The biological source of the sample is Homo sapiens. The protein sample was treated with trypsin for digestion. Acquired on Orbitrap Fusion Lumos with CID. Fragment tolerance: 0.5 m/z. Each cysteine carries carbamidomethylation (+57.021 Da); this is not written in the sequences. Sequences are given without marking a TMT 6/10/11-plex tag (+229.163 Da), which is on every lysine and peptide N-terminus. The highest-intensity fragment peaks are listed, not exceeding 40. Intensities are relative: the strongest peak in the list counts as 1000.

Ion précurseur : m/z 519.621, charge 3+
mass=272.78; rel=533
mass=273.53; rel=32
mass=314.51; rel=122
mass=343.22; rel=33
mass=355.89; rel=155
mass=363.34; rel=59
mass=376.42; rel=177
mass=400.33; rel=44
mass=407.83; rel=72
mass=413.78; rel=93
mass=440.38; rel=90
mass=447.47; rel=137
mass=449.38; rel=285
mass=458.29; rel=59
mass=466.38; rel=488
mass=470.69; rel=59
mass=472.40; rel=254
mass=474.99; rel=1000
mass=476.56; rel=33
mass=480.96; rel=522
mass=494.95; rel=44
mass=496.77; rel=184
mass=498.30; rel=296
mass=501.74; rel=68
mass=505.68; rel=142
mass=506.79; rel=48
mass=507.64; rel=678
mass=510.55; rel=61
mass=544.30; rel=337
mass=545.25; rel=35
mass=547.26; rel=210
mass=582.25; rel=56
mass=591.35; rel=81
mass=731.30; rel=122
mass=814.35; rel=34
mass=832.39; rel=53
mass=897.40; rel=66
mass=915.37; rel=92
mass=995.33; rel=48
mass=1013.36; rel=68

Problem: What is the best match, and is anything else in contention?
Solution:
1. IGFPSTT(+79.97)PAK: 0.95

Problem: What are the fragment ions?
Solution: 272.78 y3++; 343.22 b1; 363.34 y4++; 376.42 y1; 400.33 b2; 407.83 b6-H2O++; 413.78 y5++; 447.47 y2; 458.29 b7-H3PO4++; 496.77 y7-H2O++; 498.30 b7-H2O++; 505.68 y7++; 507.64 b7++; 544.30 y3; 545.25 y3 M+1; 547.26 b3; 582.25 b9-H2O++; 591.35 b9++; 731.30 b5; 814.35 b6-H2O; 832.39 b6; 915.37 b7-H3PO4; 995.33 b7-H2O; 1013.36 b7

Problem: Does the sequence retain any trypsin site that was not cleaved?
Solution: There are none.

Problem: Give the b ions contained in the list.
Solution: b1, b2, b3, b5, b6, b7 and b9.

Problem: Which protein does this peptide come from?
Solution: CAP-Gly domain-containing linker protein 1 (CLIP1, P30622), residues 281 to 290.